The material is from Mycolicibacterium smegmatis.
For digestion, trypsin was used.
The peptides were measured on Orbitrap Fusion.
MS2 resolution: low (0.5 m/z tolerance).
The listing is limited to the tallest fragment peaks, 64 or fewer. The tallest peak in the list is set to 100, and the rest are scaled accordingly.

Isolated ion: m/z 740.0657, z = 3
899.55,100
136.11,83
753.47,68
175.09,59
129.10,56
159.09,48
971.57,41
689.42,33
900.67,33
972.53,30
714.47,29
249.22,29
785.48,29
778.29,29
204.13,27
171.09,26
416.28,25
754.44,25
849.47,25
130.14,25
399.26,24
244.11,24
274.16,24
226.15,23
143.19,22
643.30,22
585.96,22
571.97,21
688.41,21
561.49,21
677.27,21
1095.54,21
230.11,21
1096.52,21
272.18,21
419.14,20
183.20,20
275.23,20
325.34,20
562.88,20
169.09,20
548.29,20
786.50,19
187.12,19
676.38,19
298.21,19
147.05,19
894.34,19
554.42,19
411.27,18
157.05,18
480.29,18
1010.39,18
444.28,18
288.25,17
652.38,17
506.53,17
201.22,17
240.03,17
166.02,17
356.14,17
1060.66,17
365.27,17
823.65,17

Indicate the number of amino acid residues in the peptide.
Number of residues: 21.

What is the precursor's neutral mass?
2217.175 Da [(m/z − 1.00728) × 3].

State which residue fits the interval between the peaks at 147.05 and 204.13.
Gap: 57.08 | Match: glycine (G) | Residue mass: 57.02

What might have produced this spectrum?
1) YLDKDQREQAGALSAALLAGK: 99%

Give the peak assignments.
129.10 (y1-18); 136.11 (Y immonium); 147.05 (y1); 187.12 (y2-17); 204.13 (y2); 249.22 (a2); 554.42 (y6-18); 585.96 (y13^2+); 643.30 (y7); 688.41 (b12^2+); 971.57 (y11 or y19^2+)